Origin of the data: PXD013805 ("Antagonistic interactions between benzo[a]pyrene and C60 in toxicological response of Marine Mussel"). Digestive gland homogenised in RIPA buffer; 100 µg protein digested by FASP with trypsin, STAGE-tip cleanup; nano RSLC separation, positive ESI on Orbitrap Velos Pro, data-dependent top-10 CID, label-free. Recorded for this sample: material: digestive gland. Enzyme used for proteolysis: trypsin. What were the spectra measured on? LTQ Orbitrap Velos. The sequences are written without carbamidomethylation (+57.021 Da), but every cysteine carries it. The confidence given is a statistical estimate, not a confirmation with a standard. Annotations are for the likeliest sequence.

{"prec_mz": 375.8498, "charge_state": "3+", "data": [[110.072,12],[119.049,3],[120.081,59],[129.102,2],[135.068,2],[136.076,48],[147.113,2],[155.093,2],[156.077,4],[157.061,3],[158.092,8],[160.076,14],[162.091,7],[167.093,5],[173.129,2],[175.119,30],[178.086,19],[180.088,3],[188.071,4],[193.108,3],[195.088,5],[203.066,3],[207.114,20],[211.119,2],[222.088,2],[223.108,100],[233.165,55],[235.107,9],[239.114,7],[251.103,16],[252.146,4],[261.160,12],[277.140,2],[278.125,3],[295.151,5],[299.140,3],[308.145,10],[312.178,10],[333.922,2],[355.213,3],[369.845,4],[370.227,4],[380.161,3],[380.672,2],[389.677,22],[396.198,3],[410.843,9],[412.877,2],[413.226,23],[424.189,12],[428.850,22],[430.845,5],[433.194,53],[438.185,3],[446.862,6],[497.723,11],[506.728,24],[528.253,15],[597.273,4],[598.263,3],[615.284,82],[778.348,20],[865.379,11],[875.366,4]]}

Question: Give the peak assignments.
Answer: H immonium (110.07); F immonium (120.08); Y immonium (136.08); y1-NH3 (158.09); y1 (175.12); SD internal (203.07); y3 2+ (207.11); TH-CO internal (211.12); SY-CO internal (223.11); a2 (233.17); FS internal (235.11); TH internal (239.11); SY internal (251.10); b2 (261.16); y2-NH3 (295.15); y5-H2O 2+ (299.14); y5 2+ (308.15); y2 (312.18); prec-H2O 3+ (369.85); y6-H2O 2+ (380.67); y6 2+ (389.68); y3-NH3 (396.20); y3 (413.23); y7-H2O 2+ (424.19); y7 2+ (433.19); y8-H2O 2+ (497.72); y8 2+ (506.73); y4 (528.25); y5-H2O (597.27); y5-NH3 (598.26); y5 (615.28); y6 (778.35); y7 (865.38)

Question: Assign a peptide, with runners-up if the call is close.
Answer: {"LFSYSDTHR": "confident, 99%"}

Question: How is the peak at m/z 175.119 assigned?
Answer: The identity of the m/z 175.119 peak is y1: the last residue (R), charge 1+.

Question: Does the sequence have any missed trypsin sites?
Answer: No, none.

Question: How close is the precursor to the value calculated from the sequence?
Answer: By calculation the m/z is 375.8490, which means an error of +2.2 ppm.